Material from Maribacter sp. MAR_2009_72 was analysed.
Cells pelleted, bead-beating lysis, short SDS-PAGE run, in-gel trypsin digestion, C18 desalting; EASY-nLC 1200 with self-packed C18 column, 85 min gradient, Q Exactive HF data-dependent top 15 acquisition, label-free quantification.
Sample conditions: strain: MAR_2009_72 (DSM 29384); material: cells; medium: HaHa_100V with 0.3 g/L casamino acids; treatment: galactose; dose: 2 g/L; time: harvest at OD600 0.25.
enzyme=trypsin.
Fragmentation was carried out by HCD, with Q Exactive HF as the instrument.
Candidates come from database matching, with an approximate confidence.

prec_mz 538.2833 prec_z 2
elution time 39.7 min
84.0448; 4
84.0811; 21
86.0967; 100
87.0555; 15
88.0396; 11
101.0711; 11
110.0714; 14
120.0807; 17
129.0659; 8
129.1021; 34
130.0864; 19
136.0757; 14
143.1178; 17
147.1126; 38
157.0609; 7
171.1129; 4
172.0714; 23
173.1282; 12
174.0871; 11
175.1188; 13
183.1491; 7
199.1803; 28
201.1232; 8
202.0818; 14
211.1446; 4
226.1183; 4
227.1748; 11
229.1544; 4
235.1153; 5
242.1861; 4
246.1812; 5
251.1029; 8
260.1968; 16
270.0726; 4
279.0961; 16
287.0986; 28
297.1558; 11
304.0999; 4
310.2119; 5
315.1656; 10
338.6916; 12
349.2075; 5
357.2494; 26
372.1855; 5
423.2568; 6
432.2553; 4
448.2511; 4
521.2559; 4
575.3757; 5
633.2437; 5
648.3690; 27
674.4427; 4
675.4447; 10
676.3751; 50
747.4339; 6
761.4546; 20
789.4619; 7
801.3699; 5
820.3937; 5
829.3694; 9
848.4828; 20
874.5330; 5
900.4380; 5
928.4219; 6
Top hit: NGDIPQYLR
Probability correct: 90%
Mods: none
Formula: C47H74N14O15
Error: +5.8 ppm
Intensity explained: 35%
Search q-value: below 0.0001
Measured neutral mass: 1074.552 Da
Stretches of unproven order: N1-G2, P5-L8
Annotation:
84.0448; 4 imm Q-NH3
84.0811; 21 none
86.0967; 100 imm L/I
87.0555; 15 a1
88.0396; 11 imm D
101.0711; 11 imm Q
110.0714; 14 none
120.0807; 17 none
129.0659; 8 none
129.1021; 34 none
130.0864; 19 none
136.0757; 14 imm Y
143.1178; 17 none
147.1126; 38 none
157.0609; 7 none
171.1129; 4 none
172.0714; 23 b2
173.1282; 12 none
174.0871; 11 none
175.1188; 13 y1
183.1491; 7 none
199.1803; 28 none
201.1232; 8 none
202.0818; 14 none
211.1446; 4 none
226.1183; 4 none
227.1748; 11 none
229.1544; 4 none
235.1153; 5 none
242.1861; 4 none
246.1812; 5 none
251.1029; 8 none
260.1968; 16 none
270.0726; 4 b3-NH3
279.0961; 16 none
287.0986; 28 b3
297.1558; 11 none
304.0999; 4 none
310.2119; 5 none
315.1656; 10 none
338.6916; 12 y5^2
349.2075; 5 none
357.2494; 26 none
372.1855; 5 none
423.2568; 6 none
432.2553; 4 none
448.2511; 4 none
521.2559; 4 none
575.3757; 5 none
633.2437; 5 none
648.3690; 27 none
674.4427; 4 none
675.4447; 10 none
676.3751; 50 y5
747.4339; 6 none
761.4546; 20 none
789.4619; 7 y6
801.3699; 5 none
820.3937; 5 none
829.3694; 9 none
848.4828; 20 none
874.5330; 5 none
900.4380; 5 none
928.4219; 6 none
Likely co-fragmented peptide: NSILYQPIK, charge 2, m/z 538.31; its peaks: y1 147.1126 | b2 202.0818 | y2 260.1968 | b3 315.1656 | y3 357.2494 | y5 648.3690 | y6 761.4546 | y7 874.5330